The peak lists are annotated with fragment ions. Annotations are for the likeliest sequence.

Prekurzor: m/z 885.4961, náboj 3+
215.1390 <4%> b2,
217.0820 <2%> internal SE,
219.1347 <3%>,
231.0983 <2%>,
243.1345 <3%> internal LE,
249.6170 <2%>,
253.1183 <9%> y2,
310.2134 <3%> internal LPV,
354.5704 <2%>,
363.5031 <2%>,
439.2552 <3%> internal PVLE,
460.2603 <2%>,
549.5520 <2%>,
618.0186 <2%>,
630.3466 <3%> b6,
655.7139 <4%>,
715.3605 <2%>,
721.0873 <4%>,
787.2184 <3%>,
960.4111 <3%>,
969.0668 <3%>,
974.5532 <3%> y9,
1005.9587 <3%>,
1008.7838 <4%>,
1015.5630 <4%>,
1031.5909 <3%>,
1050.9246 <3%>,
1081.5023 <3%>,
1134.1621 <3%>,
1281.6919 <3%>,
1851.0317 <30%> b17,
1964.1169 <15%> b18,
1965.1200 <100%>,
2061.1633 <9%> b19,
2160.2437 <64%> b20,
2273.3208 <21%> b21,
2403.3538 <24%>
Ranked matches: {"TLSEKAKPALEDLRQGLLPVLESF": 0.90}
Chemical formula: C120H200N30O37
Calculated mass: 2653.4691 Da
Precursor error: -1.0 ppm
Bonds covered: 9 of 23
Protein match: Apolipoprotein A-I (APOA1, P02647)
Position in protein: 226-249
Species: Homo sapiens
Precursor neutral mass: 2653.466 Da

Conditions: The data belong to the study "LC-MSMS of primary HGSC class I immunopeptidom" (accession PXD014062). Taxonomy: Homo sapiens. Experimental condition: material: ovarian tumor tissue; clinical group: high-grade serous ovarian carcinoma; extract: MHC class I immunoprecipitated peptides (W6/32). The experiment did not involve protease digestion of the sample. The spectra were recorded on Q Exactive HF.